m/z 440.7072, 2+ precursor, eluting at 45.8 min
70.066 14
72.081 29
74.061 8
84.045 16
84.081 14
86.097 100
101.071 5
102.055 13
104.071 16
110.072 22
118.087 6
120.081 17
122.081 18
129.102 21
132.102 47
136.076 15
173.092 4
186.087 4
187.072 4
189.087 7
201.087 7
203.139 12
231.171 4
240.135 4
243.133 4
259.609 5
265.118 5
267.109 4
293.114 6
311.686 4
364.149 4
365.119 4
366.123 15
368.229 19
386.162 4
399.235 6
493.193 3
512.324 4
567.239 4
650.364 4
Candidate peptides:
1. YEAEGQAL (98%)
Mods: none
Molecular formula: C38H57N9O15
Calculated mass: 879.3974 Da
Error: +2.8 ppm
Cleavages seen: 5 of 7
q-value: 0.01
From protein: Protein bicaudal D homolog 2 (BICD2, Q8TD16)
Species: Homo sapiens
Annotated peaks: 86.097 imm(L/I) | 132.102 y1 | 84.045 imm(E-H2O) | 136.076 imm(Y) | 102.055 imm(E) | 203.139 y2 | 293.114 b2 | 265.118 a2 | 101.071 imm(Q) | 364.149 b3 | 493.193 b4

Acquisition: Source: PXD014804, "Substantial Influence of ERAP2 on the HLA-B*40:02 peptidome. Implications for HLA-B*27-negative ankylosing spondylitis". The sample is from Homo sapiens. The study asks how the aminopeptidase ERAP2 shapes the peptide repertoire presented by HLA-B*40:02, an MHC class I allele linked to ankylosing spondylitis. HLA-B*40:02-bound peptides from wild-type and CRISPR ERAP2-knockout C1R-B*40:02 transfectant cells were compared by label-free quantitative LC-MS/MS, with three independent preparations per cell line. Experimental condition: strain: HMy2.C1R transfected with HLA-B*40:02; material: B lymphoblastoid cells; extract: HLA class I-bound peptides (W6/32 immunoaffinity, acid elution). The peptides were analyzed without enzymatic digestion. Tandem mass spectra were obtained on Q Exactive by means of HCD fragmentation.